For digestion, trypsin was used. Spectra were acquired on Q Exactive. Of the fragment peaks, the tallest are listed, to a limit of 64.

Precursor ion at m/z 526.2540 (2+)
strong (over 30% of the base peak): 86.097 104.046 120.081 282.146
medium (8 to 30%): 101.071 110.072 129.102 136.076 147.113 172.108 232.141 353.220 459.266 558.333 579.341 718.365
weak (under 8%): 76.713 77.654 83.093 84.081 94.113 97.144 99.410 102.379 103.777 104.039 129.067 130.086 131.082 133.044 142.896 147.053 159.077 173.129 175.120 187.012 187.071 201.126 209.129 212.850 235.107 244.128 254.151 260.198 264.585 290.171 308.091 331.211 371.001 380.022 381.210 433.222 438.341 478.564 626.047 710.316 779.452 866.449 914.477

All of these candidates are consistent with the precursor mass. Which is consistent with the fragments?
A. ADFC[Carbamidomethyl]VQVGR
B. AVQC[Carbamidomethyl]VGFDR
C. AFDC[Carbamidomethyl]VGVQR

Final answer: A, ADFC[Carbamidomethyl]VQVGR.

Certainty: almost certain
Assigned peaks: 101.071 imm(Q), 120.081 imm(F), 133.044 imm(C(cam)), 159.077 a2+, 175.120 y1+, 187.071 b2+, 232.141 y2+, 331.211 y3+, 433.222 y7++, 459.266 y4+, 558.333 y5+, 718.365 y6+